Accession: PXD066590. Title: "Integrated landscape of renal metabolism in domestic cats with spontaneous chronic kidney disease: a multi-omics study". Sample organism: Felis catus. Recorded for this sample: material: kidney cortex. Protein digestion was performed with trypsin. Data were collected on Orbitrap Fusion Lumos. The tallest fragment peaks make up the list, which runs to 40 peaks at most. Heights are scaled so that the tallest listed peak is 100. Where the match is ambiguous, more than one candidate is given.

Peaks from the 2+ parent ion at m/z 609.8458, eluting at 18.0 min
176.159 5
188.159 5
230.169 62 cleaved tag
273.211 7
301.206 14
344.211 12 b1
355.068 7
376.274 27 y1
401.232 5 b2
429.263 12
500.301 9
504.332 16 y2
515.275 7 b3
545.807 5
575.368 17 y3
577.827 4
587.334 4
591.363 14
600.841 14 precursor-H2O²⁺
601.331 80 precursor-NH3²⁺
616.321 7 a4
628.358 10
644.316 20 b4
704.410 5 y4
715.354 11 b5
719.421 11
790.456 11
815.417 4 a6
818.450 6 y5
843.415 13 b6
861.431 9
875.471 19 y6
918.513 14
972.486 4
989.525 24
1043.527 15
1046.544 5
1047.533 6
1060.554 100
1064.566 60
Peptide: [TMT6plex]-NGNEAQK[TMT6plex] [99%]
Monoisotopic mass: 1217.6770 Da; Cleavages seen: 6 of 6; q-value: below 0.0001; Protein: Isovaleryl-CoA dehydrogenase, mitochondrial (IVD, A0ABI7Y7Z3); Position in protein: 146-152; Neutral mass: 1217.677 Da